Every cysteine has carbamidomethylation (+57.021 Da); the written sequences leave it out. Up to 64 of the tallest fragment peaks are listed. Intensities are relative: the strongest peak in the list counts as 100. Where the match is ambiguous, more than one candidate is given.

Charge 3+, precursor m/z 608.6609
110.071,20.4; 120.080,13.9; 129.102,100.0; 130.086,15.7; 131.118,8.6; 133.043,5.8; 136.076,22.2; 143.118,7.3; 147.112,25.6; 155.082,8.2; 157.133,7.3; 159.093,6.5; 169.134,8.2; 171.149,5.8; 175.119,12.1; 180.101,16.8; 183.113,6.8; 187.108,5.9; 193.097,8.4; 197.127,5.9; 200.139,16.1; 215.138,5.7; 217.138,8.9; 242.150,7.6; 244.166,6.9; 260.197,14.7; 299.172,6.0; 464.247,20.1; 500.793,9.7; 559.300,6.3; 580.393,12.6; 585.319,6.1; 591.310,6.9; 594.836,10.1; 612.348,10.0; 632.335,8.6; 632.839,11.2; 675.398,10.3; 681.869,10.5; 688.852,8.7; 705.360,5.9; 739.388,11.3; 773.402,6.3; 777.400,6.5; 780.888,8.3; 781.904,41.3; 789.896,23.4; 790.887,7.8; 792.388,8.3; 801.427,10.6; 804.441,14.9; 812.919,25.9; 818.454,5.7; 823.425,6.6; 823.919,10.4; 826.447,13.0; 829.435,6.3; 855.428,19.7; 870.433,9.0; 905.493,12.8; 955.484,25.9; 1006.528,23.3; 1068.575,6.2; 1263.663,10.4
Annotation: 147.112 -> y1 +K | 675.398 -> y5 | 804.441 -> y6 +E | 905.493 -> y7 +T | 1006.528 -> y8 +T | 1263.663 -> y11 +SGL | 632.335 -> y11^2 | 681.869 -> y12^2 +V | 739.388 -> y13^2 +D | 812.919 -> y14^2 +F | 200.139 -> b2 +AK | 705.360 -> b7 | 818.454 -> b8 +L | 129.102 -> y1-H2O | 130.086 -> y1-NH3 | 183.113 -> b2-NH3 | 801.427 -> b8-NH3 | 120.080 -> F immonium | 632.839 -> y11^2 M+1
Interpretation: AKFDVSGLTTEQMLRK
Match confidence: 0.99
Modifications: none
Molecular formula: C79H134N22O25S
Calculated monoisotopic mass: 1822.9611 Da
Matched intensity: 41%
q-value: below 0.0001
Measured neutral mass: 1822.961 Da
Stretches of unproven order: A1-K2, S6-G7, Q12-R15

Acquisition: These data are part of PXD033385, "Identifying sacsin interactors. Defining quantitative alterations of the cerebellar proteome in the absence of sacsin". The study's record names Homo sapiens and Mus musculus. Sample conditions: strain: C57BL/6; material: cerebellum; genotype: wild type; extract: whole tissue lysate (8 M urea); method: Orbitrap Exploris 480. Enzymatic digestion was performed using trypsin. Spectra were acquired by HCD fragmentation.